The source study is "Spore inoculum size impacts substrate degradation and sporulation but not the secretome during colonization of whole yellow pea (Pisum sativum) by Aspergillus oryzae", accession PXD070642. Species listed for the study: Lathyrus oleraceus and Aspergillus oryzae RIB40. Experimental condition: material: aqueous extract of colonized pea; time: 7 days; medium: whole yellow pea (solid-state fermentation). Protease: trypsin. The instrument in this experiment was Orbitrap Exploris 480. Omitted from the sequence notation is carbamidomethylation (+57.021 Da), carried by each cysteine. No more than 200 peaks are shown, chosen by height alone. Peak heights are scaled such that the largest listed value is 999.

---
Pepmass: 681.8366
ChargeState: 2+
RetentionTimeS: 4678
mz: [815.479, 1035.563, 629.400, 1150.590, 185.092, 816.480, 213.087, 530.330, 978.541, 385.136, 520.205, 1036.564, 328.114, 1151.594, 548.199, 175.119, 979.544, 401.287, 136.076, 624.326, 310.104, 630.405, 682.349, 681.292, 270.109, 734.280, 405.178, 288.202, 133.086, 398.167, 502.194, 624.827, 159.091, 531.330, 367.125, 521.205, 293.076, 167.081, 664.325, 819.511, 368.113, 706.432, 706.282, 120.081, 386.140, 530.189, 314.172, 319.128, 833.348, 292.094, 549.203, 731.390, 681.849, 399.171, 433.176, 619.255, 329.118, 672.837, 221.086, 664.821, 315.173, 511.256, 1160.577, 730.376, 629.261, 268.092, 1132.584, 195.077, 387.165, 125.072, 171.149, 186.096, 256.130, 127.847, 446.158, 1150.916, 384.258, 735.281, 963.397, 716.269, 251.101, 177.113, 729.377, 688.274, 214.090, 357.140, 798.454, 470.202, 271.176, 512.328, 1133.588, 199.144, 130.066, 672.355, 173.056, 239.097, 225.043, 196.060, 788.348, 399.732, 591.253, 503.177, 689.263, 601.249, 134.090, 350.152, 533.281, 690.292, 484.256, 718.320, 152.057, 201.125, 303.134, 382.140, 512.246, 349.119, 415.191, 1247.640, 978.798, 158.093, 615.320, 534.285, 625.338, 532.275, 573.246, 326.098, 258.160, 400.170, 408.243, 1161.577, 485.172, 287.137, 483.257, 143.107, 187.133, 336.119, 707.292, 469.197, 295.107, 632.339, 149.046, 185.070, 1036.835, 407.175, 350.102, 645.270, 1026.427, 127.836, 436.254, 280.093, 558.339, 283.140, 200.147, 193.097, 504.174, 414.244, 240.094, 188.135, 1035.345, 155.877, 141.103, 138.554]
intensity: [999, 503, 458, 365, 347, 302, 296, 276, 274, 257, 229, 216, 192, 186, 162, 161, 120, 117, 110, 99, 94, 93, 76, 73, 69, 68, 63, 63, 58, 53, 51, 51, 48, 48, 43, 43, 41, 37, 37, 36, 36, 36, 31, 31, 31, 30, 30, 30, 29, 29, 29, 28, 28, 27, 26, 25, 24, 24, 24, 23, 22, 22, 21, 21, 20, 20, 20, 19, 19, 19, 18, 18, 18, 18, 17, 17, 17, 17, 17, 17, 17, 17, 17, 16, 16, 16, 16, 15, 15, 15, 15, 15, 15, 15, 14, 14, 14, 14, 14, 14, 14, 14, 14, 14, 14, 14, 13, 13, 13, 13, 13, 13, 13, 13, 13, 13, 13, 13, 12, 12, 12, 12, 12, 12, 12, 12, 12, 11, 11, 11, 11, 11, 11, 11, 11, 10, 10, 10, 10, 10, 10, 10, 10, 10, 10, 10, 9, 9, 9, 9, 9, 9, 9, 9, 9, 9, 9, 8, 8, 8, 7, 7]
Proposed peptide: DPDGYWVELIR - 0.99
Mods: none | Calculated monoisotopic mass: 1361.6616 Da | Explained intensity: 78% | Protein: Lactoylglutathione lyase (AO090003000140, Q2UM50) | Residues: 139-149 | Organism: Aspergillus oryzae | Order taken from the database: none
Fragment annotation:
| m/z | ion |
|---|---|
| 136.076 | imm. Y |
| 158.093 | y1-NH3 |
| 159.091 | imm. W |
| 173.056 | int DG |
| 175.119 | y1 |
| 185.092 | a2 |
| 186.096 | a2 13C |
| 195.077 | b2-H2O |
| 213.087 | b2 |
| 214.090 | b2 13C |
| 270.109 | int PDG |
| 271.176 | y2-NH3 |
| 288.202 | y2 |
| 310.104 | b3-H2O |
| 328.114 | b3 |
| 329.118 | b3 13C |
| 336.119 | int DGY |
| 350.152 | int YW |
| 357.140 | a4 |
| 367.125 | b4-H2O |
| 384.258 | y3-NH3 |
| 385.136 | b4 |
| 386.140 | b4 13C |
| 399.732 | y6-NH3 2+ |
| 401.287 | y3 |
| 408.243 | y6 2+ |
| 520.205 | a5 |
| 521.205 | a5 13C |
| 530.189 | b5-H2O |
| 530.330 | y4 |
| 531.330 | y4 13C |
| 548.199 | b5 |
| 549.203 | b5 13C |
| 615.320 | y10-H2O 2+ |
| 619.255 | int PDGYW |
| 624.326 | y10 2+ |
| 624.827 | y10 2+ 13C |
| 629.400 | y5 |
| 630.405 | y5 13C |
| 672.837 | p-H2O 2+ |
| 706.282 | a6 |
| 707.292 | a6 13C |
| 716.269 | b6-H2O |
| 718.320 | int PDGYWV |
| 734.280 | b6 |
| 735.281 | b6 13C |
| 798.454 | y6-NH3 |
| 815.479 | y6 |
| 816.480 | y6 13C |
| 833.348 | b7 |
| 978.541 | y7 |
| 979.544 | y7 13C |
| 1035.563 | y8 |
| 1036.564 | y8 13C |
| 1132.584 | y9-H2O |
| 1133.588 | y9-H2O 13C |
| 1150.590 | y9 |
| 1151.594 | y9 13C |
| 1247.640 | y10 |